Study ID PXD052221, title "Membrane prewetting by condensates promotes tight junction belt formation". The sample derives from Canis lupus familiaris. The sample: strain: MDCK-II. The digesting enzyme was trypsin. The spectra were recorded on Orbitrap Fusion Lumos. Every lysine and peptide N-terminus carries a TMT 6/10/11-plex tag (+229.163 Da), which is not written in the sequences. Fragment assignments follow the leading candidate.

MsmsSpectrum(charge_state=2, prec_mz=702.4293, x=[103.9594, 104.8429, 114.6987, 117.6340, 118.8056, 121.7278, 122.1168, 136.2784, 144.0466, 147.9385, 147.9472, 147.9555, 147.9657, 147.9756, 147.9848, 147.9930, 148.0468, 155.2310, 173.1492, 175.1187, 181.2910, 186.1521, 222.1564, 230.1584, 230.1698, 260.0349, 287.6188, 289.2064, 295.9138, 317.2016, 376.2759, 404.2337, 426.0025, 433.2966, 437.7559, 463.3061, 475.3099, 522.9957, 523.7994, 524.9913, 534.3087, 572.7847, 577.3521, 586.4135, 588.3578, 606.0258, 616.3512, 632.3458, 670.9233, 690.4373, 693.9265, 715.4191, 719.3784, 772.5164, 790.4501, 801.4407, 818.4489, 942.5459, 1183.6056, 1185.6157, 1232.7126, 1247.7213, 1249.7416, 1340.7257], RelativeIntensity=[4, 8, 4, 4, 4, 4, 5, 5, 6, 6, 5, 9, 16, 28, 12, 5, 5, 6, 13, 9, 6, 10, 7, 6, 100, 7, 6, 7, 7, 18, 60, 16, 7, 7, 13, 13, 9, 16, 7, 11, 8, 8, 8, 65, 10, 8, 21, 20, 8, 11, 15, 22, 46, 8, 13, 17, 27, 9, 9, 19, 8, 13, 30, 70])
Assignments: 376.2759: y1 +K, 586.4135: y3 +PI, 772.5164: y5 +SV, 317.2016: b1 +S, 404.2337: b2 +S, 632.3458: b4 +VE, 719.3784: b5 +S, 818.4489: b6 +V, 289.2064: a1, 475.3099: a3, 790.4501: a6, 230.1698: intact tag
Best match: SSVESVPIK, 0.98
PTMs: only the fixed ones
Formula: C57[13C]8H112N12[15N]2O19
Intensity explained: 40%
Species: Canis lupus